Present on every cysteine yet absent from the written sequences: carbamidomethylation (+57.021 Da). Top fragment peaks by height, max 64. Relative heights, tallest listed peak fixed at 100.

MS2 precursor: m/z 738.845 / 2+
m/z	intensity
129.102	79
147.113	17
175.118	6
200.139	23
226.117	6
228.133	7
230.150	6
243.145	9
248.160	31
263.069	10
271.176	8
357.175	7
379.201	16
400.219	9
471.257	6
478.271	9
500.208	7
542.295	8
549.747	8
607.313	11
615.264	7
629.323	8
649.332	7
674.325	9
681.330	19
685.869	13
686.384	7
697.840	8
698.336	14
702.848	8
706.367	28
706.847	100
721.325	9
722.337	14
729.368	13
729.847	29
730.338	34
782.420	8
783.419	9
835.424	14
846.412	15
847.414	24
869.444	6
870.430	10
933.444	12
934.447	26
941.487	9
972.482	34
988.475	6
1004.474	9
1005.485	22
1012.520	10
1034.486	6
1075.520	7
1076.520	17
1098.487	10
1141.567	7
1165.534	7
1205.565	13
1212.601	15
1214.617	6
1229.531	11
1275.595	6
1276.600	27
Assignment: DM[Oxidation]NKHIDEVMTK [0.99]
Theoretical neutral mass: 1475.6749 Da | Matched intensity: 45% | Bonds covered: 10 of 11 | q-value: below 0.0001 | Source protein: Inosine-5'-monophosphate dehydrogenase (guaB, A0A139LT80)
Peak labels:
mz,ion
706.847,precursor-CH4SO++
129.102,y1-H2O
972.482,y8
248.160,y2
681.330,y11++
147.113,y1
379.201,y3
722.337,y6
835.424,y7
607.313,y5
1229.531,b10
263.069,b2
1098.487,b9
478.271,y4
549.747,b9++
649.332,y11-CH4SO++
500.208,b8++
615.264,b10++
1165.534,b10-CH4SO
1034.486,b9-CH4SO
1214.617,y10
230.150,y2-H2O
Apparently also in the isolation window: AKAEAASPLM[Oxidation]NEAR [z=2] - y1 175.118, b2 200.139, b3 271.176, b4 400.219, b5 471.257, b6 542.295, b7 629.323, y7 846.412, y8 933.444, y10 1075.520, y12 1275.595

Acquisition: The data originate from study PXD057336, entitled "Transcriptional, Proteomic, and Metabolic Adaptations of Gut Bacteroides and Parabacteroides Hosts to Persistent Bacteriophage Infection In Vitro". Enzymatic digestion was performed using trypsin. The spectra come from Orbitrap Exploris 480, and fragmentation was by HCD.